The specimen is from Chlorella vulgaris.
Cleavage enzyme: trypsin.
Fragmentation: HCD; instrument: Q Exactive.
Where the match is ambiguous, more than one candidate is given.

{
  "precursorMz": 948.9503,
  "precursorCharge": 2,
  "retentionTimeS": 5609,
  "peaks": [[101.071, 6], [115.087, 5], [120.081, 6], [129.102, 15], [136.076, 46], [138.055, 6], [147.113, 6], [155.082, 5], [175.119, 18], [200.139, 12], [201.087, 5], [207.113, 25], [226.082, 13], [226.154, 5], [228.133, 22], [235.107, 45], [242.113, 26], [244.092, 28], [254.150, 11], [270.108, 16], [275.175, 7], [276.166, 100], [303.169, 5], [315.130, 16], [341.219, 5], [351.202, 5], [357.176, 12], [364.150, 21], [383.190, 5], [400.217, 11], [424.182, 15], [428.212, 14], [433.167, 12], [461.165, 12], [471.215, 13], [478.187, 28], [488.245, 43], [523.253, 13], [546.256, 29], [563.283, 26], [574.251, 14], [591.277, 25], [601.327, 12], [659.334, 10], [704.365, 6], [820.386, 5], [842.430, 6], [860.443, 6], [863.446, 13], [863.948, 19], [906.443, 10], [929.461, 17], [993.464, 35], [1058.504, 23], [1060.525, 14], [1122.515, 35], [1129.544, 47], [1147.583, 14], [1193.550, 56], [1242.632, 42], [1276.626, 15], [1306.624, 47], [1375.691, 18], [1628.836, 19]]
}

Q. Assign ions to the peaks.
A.
175.12: y1 +R
276.17: y2 +T
488.25: y4 +PD
601.33: y5 +L
906.44: y8 +SAM(ox)
993.46: y9 +S
1122.52: y10 +E
1193.55: y11 +A
1306.62: y12 +L
235.11: b2 +YA
364.15: b3 +E
478.19: b4 +N
591.28: b5 +I
704.37: b6 +L
471.22: y4-NH3
842.43: y8-CH4SO
929.46: y9-CH4SO
1058.50: y10-CH4SO
1129.54: y11-CH4SO
1242.63: y12-CH4SO
461.17: b4-NH3
574.25: b5-NH3
207.11: a2
563.28: a5
200.14: internal NI-CO
201.09: internal AE
226.08: internal EN-H2O
228.13: internal NI
244.09: internal EN
315.13: internal AEN
341.22: internal NIL
357.18: internal ENI
428.21: internal AENI
136.08: imm. Y

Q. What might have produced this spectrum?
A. YAENILAESSAM(ox)LPDTR, high

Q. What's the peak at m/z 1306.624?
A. m/z 1306.624 = y12; the last 12 residues (LAESSAMLPDTR), charge 1+.

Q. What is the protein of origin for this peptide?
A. Tubulin-specific chaperone A (D9Q98_001726, A0A9D4TV44), residues 203 to 219.

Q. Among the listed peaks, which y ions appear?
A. y1, y2, y4, y5, y8, y9, y10, y11 and y12.

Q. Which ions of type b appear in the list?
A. b2, b3, b4, b5 and b6.